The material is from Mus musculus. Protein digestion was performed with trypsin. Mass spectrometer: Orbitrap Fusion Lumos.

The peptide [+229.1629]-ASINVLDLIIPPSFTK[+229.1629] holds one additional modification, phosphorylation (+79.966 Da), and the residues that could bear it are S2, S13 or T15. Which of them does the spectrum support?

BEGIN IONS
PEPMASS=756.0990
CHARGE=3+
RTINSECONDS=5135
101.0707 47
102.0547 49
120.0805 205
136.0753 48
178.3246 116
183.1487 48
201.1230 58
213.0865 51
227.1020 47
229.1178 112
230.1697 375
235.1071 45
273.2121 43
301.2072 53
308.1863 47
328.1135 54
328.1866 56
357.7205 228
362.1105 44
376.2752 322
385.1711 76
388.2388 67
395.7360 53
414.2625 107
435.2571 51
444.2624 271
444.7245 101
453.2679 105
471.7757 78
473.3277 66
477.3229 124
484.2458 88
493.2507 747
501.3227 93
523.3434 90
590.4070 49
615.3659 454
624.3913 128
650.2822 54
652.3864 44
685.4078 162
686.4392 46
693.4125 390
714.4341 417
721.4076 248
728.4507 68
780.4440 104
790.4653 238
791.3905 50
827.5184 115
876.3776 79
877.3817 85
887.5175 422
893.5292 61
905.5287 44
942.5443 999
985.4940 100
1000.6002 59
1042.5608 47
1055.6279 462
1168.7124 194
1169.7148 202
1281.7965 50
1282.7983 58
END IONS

[+229.1629]-ASINVLDLIIPPS[+79.9663]FTK[+229.1629], modified at S13. Looking at y2 at 477.3229 and y3 at 624.3913, the match is with S13, not with T15. Agreement with y6^2 at 493.2507, b7 at 942.5443 and b8 at 1055.6279 is found for S13 but not for S2.

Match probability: 0.99
Annotation:
- F immonium, 120.0805
- internal-SI, 201.1230
- internal-LD, 229.1178
- intact tag, 230.1697
- a1, 273.2121
- b1, 301.2072
- internal-VLD, 328.1866
- internal-PPS[+79.9663], 362.1105
- y1, 376.2752
- b2, 388.2388
- y5-H3PO4^2, 395.7360
- y6-H3PO4^2, 444.2624
- y5^2, 444.7245
- a3, 473.3277
- y2, 477.3229
- y6-H2O^2, 484.2458
- y6^2, 493.2507
- b3, 501.3227
- b4, 615.3659
- y3, 624.3913
- a5, 686.4392
- y4-H3PO4, 693.4125
- b5, 714.4341
- y5-H3PO4, 790.4653
- y4, 791.3905
- b6, 827.5184
- y6-H3PO4, 887.5175
- b7, 942.5443
- y6, 985.4940
- y7-H3PO4, 1000.6002
- b8, 1055.6279
- b9, 1168.7124
- b9 13C, 1169.7148
- b10, 1281.7965
- b10 13C, 1282.7983